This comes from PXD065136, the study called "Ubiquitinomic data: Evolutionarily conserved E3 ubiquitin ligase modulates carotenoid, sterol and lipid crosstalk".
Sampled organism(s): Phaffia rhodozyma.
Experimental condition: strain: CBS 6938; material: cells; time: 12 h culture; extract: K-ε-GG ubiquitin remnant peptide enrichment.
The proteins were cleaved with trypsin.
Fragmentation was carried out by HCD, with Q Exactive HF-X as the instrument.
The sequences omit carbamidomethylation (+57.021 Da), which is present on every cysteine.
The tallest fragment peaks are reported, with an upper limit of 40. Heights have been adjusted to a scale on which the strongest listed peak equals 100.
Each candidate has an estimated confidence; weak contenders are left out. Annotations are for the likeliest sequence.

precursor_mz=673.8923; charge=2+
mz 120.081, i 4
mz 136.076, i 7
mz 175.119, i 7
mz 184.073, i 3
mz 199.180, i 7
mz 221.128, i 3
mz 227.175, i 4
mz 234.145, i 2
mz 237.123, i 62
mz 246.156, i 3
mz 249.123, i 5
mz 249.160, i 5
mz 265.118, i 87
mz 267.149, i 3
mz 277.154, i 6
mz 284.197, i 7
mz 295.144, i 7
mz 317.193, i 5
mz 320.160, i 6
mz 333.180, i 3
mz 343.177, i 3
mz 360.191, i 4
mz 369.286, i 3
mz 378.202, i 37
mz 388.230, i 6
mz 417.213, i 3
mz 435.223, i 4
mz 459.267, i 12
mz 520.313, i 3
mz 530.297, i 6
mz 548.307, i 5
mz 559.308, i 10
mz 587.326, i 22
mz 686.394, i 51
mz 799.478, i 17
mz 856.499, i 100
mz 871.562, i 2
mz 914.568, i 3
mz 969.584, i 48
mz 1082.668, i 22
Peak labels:
- 136.08: Y immonium
- 175.12: y1
- 199.18: internal LL-CO
- 227.18: internal LL
- 237.12: a2
- 246.16: y2
- 249.16: internal YL-CO
- 265.12: b2
- 277.15: internal YL
- 284.20: internal LLG
- 317.19: y3
- 360.19: b3-H2O
- 378.20: b3
- 388.23: y4
- 459.27: y5
- 520.31: a5
- 530.30: b5-H2O
- 548.31: b5
- 587.33: y6
- 686.39: y7
- 799.48: y8
- 856.50: y9
- 969.58: y10
- 1082.67: y11
Candidates, best first: {"TYLLGIVQAAAAR": "very strong, 99%"}
Modified residues: none
Precursor error: -1.3 ppm
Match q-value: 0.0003
Precursor neutral mass: 1345.770 Da
Residues the ladder does not order: T1-Y2